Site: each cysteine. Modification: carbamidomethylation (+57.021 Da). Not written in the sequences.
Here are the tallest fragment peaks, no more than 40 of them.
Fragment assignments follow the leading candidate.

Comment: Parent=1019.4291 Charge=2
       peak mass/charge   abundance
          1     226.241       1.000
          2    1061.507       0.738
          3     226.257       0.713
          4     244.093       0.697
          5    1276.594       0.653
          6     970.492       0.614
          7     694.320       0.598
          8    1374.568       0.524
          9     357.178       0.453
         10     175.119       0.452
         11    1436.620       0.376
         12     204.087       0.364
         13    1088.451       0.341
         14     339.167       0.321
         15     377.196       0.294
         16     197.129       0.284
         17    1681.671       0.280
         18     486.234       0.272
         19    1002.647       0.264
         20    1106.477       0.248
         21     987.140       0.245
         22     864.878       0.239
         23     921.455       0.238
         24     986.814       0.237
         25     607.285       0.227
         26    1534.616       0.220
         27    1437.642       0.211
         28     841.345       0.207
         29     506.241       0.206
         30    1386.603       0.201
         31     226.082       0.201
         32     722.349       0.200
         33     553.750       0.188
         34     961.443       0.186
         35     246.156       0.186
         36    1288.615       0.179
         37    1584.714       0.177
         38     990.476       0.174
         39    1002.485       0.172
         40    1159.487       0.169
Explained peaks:
| m/z | ion |
|---|---|
| 175.119 | y1 +R |
| 246.156 | y2 +A |
| 377.196 | y3 +M |
| 506.241 | y4 +E |
| 607.285 | y5 +T |
| 694.320 | y6 +S |
| 921.455 | y8 +NL |
| 1088.451 | y9 +S(ph) |
| 1159.487 | y10 +A |
| 1374.568 | y12 +SQ |
| 1534.616 | y13 +C |
| 1681.671 | y14 +F |
| 841.345 | y14++ |
| 244.093 | b2 +EN |
| 357.178 | b3 +I |
| 990.476 | y9-H3PO4 |
| 1061.507 | y10-H3PO4 |
| 1276.594 | y12-H3PO4 |
| 1436.620 | y13-H3PO4 |
| 226.082 | b2-H2O |
| 339.167 | b3-H2O |
| 486.234 | b4-H2O |
Rank 1: ENIFCSQAS(ph)NLSTEMAR
ID confidence: very strong, 99%
Lower-ranked matches: none
Modifications: phosphorylation on S9 | Chemical formula: C79H129N24O33PS2 | Theoretical neutral mass: 2036.8333 Da | Matched intensity: 58% | Backbone bonds with an ion: 13 of 16 | Precursor neutral mass: 2036.844 Da | Order not fixed by the main ion series: E1-N2, S6-Q7, N10-L11

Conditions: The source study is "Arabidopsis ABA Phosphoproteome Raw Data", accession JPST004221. Derived from Arabidopsis thaliana. Sample conditions: strain: Col-0; genotype: wild type; material: shoot; treatment: abscisic acid (ABA); dose: 50 µM; time: 90 min; extract: phosphopeptide enrichment (HAMMOC). Digestion protease: trypsin. Spectra were recorded on Q Exactive using HCD fragmentation.